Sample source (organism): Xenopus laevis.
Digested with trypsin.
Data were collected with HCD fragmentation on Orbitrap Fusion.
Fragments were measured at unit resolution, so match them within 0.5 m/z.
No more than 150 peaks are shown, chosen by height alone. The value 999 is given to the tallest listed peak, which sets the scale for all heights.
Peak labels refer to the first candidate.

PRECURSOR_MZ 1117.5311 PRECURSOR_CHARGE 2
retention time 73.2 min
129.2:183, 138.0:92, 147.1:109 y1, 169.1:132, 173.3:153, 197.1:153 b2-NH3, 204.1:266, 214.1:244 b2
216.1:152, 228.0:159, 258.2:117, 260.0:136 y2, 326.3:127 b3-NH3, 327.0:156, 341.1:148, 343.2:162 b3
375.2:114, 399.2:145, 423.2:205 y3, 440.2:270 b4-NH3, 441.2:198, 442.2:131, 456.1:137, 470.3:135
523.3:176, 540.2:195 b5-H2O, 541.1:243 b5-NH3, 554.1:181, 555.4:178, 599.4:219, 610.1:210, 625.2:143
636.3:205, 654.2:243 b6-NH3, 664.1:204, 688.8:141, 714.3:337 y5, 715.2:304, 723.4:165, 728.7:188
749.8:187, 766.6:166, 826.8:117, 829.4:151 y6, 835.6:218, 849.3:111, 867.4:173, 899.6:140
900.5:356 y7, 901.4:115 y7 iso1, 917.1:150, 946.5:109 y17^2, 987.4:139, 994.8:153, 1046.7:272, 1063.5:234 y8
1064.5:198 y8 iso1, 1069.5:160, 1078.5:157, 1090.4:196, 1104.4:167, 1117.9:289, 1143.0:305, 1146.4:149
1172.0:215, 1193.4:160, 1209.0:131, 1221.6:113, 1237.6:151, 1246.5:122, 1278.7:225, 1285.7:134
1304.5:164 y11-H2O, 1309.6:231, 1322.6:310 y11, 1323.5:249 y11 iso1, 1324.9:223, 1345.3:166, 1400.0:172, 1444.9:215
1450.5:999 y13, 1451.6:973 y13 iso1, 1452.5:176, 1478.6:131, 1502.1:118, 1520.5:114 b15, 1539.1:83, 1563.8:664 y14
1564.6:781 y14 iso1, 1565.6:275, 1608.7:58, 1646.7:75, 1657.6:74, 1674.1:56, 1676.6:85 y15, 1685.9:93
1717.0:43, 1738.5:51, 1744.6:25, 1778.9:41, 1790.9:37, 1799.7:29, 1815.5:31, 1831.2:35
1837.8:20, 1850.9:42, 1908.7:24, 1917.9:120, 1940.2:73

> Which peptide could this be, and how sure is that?
VNENTILGASGDYADYQYLK
Confidence in the match: 99%

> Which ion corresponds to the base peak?
The peak at m/z 1450.5 is the ion y13, which here means the last 13 residues (GASGDYADYQYLK), charge 1+.

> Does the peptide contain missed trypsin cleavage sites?
None were missed.

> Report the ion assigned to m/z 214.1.
The signal at m/z 214.1 is annotated b2: the first 2 residues (VN), charge 1+.